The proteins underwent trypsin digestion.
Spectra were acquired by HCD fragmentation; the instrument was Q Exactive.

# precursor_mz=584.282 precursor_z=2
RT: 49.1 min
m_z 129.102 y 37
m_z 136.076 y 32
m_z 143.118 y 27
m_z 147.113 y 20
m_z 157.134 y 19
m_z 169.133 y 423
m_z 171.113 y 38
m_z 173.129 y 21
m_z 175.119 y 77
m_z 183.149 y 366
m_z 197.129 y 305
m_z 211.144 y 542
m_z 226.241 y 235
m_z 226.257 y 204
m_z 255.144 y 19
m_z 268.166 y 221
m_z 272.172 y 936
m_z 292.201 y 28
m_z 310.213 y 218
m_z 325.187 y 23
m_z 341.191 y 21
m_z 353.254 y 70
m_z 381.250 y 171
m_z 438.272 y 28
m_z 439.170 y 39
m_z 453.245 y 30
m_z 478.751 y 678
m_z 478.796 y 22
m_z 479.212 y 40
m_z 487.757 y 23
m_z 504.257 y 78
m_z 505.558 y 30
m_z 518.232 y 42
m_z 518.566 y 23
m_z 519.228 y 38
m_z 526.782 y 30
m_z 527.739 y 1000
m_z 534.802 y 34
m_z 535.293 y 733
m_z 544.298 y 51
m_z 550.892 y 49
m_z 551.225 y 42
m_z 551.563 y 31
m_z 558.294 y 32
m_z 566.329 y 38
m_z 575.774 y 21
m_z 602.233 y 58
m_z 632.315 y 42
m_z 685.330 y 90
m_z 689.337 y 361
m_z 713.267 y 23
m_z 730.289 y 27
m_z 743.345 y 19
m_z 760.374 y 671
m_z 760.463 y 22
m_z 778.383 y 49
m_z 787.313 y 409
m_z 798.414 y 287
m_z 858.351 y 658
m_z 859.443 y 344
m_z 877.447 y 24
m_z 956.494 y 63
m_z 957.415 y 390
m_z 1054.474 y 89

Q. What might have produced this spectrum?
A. LPVAGQYS(+79.97)PR, 0.99

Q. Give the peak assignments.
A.
- 527.74: y9++
- 272.17: y2
- 535.29: p-H3PO4++
- 478.75: y9-H3PO4++
- 760.37: y7-H3PO4
- 858.35: y7
- 211.14: b2
- 169.13: PV-CO internal
- 787.31: y6
- 957.42: y8
- 183.15: a2
- 689.34: y6-H3PO4
- 859.44: y8-H3PO4
- 197.13: PV internal
- 798.41: b8-H3PO4
- 268.17: PVA internal
- 310.21: b3
- 381.25: b4
- 1054.47: y9
- 504.26: y4-H3PO4
- 175.12: y1
- 353.25: a4
- 956.49: y9-H3PO4
- 602.23: y4
- 632.32: y5-H3PO4
- 479.21: y8++
- 439.17: y3
- 566.33: b6
- 171.11: VA internal
- 519.23: y9-NH3++
- 136.08: Y immonium
- 453.25: PVAGQ internal
- 438.27: b5
- 292.20: b3-H2O
- 143.12: VA-CO internal
- 730.29: y5
- 325.19: PVAG internal
- 713.27: y5-NH3
- 341.19: y3-H3PO4
- 575.77: p-NH3++
- 255.14: y2-NH3

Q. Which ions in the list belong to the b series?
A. b2, b3, b4, b5 and b6.

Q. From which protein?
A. 6-phosphogluconate dehydrogenase, decarboxylating 3, chloroplastic (PGD3, Q9FFR3), residues 55 to 64; the same sequence is also encoded elsewhere (other genes: 2).